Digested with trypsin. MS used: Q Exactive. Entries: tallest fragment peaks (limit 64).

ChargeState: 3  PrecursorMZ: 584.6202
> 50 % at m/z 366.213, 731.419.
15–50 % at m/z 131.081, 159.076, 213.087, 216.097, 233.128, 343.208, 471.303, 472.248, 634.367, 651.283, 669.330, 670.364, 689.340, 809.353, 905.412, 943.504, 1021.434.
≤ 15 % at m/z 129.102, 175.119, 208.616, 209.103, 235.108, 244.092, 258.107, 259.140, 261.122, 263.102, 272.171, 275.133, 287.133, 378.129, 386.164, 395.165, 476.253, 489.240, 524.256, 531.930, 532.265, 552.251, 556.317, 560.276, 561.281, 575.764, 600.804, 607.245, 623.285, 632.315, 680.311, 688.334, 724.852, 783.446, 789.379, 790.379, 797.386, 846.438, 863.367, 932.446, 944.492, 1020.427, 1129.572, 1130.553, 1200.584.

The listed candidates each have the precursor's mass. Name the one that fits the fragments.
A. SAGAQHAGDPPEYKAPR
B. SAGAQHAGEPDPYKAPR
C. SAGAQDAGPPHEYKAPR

B
Matched b and y fragment ions: 17 for A, 24 for B and 11 for C.

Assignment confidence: high, 99%
Fragment matches: 131.081 a2; 159.076 b2; 175.119 y1; 209.103 internal-HA; 213.087 internal-PD; 216.097 b3; 233.128 internal-PY-CO; 258.107 internal-AGE; 259.140 a4; 261.122 internal-PY; 272.171 y2; 287.133 b4; 343.208 y3; 366.213 y6++; 395.165 internal-HAGE; 471.303 y4; 472.248 y8++; 524.256 a6; 531.930 y15+++; 532.265 y15+++ isotope; 552.251 b6; 600.804 y11++; 623.285 b7; 634.367 y5; 669.330 y12++; 680.311 b8; 724.852 y13-NH3++; 731.419 y6; 789.379 b16++; 797.386 y15++; 809.353 b9; 846.438 y7; 943.504 y8; 1021.434 b11; 1129.572 y10; 1200.584 y11